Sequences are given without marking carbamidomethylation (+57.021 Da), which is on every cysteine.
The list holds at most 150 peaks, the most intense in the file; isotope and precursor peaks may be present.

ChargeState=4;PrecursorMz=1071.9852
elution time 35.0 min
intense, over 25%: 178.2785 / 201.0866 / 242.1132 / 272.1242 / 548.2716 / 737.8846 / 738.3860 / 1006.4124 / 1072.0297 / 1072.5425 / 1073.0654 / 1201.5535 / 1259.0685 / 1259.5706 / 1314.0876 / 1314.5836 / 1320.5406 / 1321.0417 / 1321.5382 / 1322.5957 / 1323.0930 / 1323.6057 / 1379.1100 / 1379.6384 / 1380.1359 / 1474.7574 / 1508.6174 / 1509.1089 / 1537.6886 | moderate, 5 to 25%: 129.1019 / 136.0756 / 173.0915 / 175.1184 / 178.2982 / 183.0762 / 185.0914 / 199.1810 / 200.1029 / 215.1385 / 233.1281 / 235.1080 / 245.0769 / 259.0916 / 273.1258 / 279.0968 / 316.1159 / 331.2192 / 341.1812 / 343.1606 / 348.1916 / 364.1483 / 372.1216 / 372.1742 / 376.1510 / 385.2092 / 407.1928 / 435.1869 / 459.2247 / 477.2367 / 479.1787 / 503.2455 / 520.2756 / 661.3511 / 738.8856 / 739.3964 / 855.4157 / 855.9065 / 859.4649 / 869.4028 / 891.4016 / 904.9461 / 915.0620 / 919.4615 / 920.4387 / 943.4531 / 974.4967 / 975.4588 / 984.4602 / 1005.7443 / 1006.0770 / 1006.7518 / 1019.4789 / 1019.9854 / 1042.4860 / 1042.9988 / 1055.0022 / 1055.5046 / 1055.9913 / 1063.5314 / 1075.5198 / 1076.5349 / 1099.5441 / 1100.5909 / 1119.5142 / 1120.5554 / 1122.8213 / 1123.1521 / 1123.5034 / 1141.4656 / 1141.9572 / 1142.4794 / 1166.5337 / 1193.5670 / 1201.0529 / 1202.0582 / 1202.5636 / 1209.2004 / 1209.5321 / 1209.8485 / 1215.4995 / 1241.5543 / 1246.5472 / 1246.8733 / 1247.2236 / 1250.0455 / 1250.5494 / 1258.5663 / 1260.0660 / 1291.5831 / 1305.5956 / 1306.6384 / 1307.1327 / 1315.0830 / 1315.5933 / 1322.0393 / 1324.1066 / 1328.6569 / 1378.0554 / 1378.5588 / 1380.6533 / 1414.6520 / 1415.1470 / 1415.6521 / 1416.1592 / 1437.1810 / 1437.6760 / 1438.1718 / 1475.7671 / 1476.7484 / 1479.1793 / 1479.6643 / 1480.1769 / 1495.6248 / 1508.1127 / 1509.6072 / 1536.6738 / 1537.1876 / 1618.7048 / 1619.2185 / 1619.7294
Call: AEAYLIEEMYDEAIQDYEAAQEHNENDQQIREGLEK (strong)
Modifications: none | Formula: C182H274N48O70S | Theoretical neutral mass: 4283.9077 Da | Mass error: +0.9 ppm | Matched intensity: 39% | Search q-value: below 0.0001 | Source protein: DnaJ homolog subfamily C member 3 (Dnajc3, Q91YW3) | Taxon: Mus musculus
Identified fragments: 129.10 = y1-18 | 136.08 = Imm-Y | 173.09 = a2 | 183.08 = b2-18 | 201.09 = b2 | 272.12 = b3 | 273.13 = b3 isotope | 316.12 = internal-DEA | 348.19 = internal-AYL | 364.15 = internal-EAY | 372.17 = internal-IEE | 407.19 = a4 | 435.19 = b4 | 477.24 = internal-EAYL | 479.18 = internal-YDEA | 520.28 = a5 | 548.27 = b5 | 661.35 = b6 | 855.42 = y14^2+ | 943.45 = y24^3+ | 975.46 = y16-17^2+ | 1019.48 = y17^2+ | 1019.99 = y17^2+ isotope | 1055.00 = y18^2+ | 1055.50 = y18^2+ isotope | 1100.59 = y9 | 1119.51 = y19^2+ | 1122.82 = y28^3+ | 1123.15 = y28^3+ isotope | 1201.05 = y20^2+ | 1201.55 = y20^2+ isotope | 1202.06 = y20^2+ 2nd isotope | 1202.56 = y20^2+ 3rd isotope | 1246.55 = y31^3+ | 1246.87 = y31^3+ isotope | 1250.05 = y21-17^2+ | 1250.55 = y21-17^2+ isotope | 1258.57 = y21^2+ | 1259.07 = y21^2+ isotope | 1259.57 = y21^2+ 2nd isotope | 1260.07 = y21^2+ 3rd isotope | 1314.09 = y22-17^2+ | 1314.58 = y22-17^2+ isotope | 1315.08 = y22-17^2+ 2nd isotope | 1315.59 = y22-17^2+ 3rd isotope | 1322.60 = y22^2+ | 1323.09 = y22^2+ isotope | 1323.61 = y22^2+ 2nd isotope | 1324.11 = y22^2+ 3rd isotope | 1414.65 = y24^2+ | 1415.15 = y24^2+ isotope | 1415.65 = y24^2+ 2nd isotope | 1416.16 = y24^2+ 3rd isotope | 1479.18 = y25^2+ | 1536.67 = y26^2+ | 1537.19 = y26^2+ isotope | 1537.69 = y26^2+ 2nd isotope

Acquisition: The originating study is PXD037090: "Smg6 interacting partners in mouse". The specimen is from Mus musculus. Enzyme used for proteolysis: trypsin. MS/MS on LTQ Orbitrap Elite, fragmentation by HCD.